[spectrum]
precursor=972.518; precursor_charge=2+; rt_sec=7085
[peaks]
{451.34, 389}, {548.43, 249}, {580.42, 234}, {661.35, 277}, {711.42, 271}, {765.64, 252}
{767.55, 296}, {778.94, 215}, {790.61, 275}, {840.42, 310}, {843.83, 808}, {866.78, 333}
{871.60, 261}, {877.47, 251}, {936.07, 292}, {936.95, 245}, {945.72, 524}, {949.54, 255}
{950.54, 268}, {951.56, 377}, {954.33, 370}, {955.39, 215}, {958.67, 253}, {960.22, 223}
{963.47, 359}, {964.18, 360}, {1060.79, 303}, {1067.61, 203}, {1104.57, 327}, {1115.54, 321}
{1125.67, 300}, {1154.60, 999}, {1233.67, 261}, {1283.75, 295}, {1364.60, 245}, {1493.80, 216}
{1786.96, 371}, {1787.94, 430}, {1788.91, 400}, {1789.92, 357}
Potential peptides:
1. [+304.2071]-NLEESVQEMEK[+304.2071] (prob. 0.99)
Formula: C70[13C]14H140N16[15N]4O29S
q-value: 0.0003
Protein match: Centrosomal protein of 290 kDa (CEP290, O15078)
Organism: Homo sapiens
Order taken from the database: N1-E3, V6-Q7
Assignments: y1 = 451.34, y2 = 580.42, b3 = 661.35, y3 = 711.42, b4 = 790.61, y4 = 840.42, b5 = 877.47, y5-H2O = 950.54, b6-H2O = 958.67, precursor-H2O++ = 963.47, y6 = 1067.61, b7 = 1104.57, y7 = 1154.60, b8 = 1233.67, y8 = 1283.75, b9 = 1364.60, b10 = 1493.80

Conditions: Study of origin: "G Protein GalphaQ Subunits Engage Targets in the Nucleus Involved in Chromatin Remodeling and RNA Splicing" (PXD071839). Biological source: Homo sapiens. Sample conditions: strain: HEK293A; material: cells; extract: streptavidin pulldown of biotinylated proteins; multiplexed conditions: Galphaq(Q209L)-TurboID, Galphaq(wild type)-TurboID, TurboID-CaaX control. The peptides come from proteins digested with trypsin. Acquired on Orbitrap Fusion with CID. Fragment tolerance: 0.5 m/z.